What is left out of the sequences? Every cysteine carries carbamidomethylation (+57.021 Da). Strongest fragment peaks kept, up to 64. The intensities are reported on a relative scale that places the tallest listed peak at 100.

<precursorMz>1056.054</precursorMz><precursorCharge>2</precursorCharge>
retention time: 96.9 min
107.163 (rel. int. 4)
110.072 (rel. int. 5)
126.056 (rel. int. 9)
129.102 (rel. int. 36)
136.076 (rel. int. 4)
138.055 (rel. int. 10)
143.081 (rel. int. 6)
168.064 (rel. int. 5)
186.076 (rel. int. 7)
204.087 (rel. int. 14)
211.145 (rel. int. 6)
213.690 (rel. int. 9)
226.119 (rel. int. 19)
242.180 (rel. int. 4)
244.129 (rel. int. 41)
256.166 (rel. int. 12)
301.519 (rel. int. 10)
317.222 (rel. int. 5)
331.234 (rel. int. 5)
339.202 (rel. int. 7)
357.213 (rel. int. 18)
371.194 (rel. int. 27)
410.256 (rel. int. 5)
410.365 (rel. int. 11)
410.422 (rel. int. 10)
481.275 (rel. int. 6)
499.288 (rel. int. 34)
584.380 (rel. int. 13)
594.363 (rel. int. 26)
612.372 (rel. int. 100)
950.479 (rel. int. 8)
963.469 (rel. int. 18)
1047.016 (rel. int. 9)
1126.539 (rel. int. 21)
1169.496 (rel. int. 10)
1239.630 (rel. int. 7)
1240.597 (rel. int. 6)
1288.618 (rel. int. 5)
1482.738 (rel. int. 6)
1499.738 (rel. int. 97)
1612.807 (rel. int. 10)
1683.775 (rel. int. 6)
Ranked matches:
- AAIDKIPYIYGSTNSADALK (90%)
Matched intensity: 71%
Observed mass: 2110.093 Da
Assignments:
129.102	y1-H2O
136.076	Y immonium
143.081	b2
211.145	int. IP
244.129	int. DK
256.166	b3
331.234	y3
357.213	int. IDK
371.194	b4
481.275	b5-H2O
499.288	b5
584.380	a6
594.363	b6-H2O
612.372	b6
963.469	y10
1126.539	y11
1239.630	y12
1499.738	y14

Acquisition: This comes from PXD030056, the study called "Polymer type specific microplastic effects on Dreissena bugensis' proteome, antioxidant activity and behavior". The sample is from Dreissena rostriformis bugensis. Sample conditions: material: digestive gland. The protein sample was treated with trypsin for digestion. The spectra were recorded on Q Exactive HF-X.